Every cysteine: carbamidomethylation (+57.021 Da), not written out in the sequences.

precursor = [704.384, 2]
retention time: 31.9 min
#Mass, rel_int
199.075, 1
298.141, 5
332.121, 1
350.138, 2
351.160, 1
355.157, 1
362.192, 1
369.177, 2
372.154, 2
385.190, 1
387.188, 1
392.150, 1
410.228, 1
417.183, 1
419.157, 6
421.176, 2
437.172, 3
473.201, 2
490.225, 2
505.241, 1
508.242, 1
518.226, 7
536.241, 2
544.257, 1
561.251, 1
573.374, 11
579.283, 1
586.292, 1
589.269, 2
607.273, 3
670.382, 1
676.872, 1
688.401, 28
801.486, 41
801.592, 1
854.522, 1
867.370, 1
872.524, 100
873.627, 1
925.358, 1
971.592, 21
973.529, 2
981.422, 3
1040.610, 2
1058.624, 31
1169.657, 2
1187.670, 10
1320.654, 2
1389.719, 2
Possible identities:
1) GYESVALDSVVLR [99%]
Theoretical neutral mass: 1406.7405 Da
Intensity explained: 85%
Cleavages seen: 7 of 12
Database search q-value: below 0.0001
Residues the ladder does not order: G1-Y2, S9-R13
Ion assignments: 573.374 y5, 688.401 y6, 801.486 y7, 872.524 y8, 971.592 y9, 1058.624 y10, 1187.670 y11, 350.138 b3, 437.172 b4, 536.241 b5, 607.273 b6, 1040.610 y10-H2O, 1169.657 y11-H2O, 419.157 b4-H2O, 518.226 b5-H2O, 589.269 b6-H2O, 508.242 a5, 579.283 a6, 387.188 int ESVA

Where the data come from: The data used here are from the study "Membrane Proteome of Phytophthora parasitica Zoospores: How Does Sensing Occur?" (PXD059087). Derived from Phytophthora nicotianae. Sample conditions: material: zoospore flagella membrane fraction; time: zoospore stage; medium: V8 liquid medium, then 2% water agar for 7 days, zoospores released in water; extract: membrane-enriched (Mem-PER), SDS-PAGE gel band in-gel tryptic digest. Protease: trypsin. What were the spectra measured on? timsTOF Pro.